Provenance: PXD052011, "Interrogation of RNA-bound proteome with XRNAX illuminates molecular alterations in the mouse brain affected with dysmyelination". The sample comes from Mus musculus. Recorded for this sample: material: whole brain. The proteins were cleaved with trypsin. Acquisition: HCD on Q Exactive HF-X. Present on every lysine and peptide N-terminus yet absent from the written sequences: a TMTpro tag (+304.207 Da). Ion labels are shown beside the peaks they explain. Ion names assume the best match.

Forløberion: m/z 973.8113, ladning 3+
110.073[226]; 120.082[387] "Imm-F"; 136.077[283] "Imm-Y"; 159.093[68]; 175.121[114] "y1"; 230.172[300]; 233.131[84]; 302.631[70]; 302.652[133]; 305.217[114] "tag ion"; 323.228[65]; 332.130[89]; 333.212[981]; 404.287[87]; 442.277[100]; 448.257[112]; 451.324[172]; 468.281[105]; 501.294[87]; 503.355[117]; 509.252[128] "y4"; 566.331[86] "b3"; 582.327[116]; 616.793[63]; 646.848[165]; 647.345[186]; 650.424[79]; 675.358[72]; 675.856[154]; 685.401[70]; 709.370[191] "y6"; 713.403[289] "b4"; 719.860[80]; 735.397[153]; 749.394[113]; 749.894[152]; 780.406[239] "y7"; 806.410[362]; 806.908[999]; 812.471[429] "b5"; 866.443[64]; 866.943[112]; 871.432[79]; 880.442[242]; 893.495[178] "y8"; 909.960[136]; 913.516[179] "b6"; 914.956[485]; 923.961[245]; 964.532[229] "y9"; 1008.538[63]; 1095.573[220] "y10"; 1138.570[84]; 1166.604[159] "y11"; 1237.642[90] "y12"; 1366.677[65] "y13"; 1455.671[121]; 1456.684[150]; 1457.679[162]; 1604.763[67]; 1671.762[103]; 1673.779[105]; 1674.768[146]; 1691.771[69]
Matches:
* GFGFVTM(+15.99)TNYDEAAMAIASLNGYR [0.99]
Theoretical neutral mass: 2918.3904 Da
Error: +7.4 ppm
Intensity explained: 30%
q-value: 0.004
Measured neutral mass: 2918.412 Da
Stretches of unproven order: G1-G3, M7-D11, S19-L20, N21-Y23